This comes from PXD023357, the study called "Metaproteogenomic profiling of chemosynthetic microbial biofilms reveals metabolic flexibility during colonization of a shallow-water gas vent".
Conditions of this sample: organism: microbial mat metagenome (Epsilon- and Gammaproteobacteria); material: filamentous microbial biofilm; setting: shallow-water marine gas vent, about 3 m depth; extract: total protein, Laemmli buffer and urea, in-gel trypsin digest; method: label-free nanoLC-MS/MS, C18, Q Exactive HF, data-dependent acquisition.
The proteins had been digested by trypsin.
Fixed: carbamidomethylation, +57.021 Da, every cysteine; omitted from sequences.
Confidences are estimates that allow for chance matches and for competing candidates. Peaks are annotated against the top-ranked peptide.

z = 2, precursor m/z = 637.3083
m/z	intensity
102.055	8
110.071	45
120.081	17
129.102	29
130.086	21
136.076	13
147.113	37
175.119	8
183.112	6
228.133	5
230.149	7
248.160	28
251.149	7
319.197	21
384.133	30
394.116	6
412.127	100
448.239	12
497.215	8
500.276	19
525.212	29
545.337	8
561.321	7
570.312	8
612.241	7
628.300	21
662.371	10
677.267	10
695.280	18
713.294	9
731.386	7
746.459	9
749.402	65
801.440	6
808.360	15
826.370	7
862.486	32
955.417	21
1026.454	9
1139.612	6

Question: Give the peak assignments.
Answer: 102.06 Imm-E, 110.07 Imm-H, 129.10 y1-H2O, 130.09 y1-NH3, 147.11 y1, 230.15 y2-H2O, 248.16 y2, 319.20 y3, 448.24 y4, 497.22 a4, 525.21 b4, 561.32 y5, 612.24 b5, 628.30 precursor-H2O^2, 662.37 y6, 695.28 b6-H2O, 713.29 b6, 731.39 y7-H2O, 749.40 y7, 808.36 b7-H2O, 826.37 b7, 955.42 b8, 1026.45 b9

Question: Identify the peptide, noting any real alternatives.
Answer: (ac)-MDHVSTIEATK - confident, 99%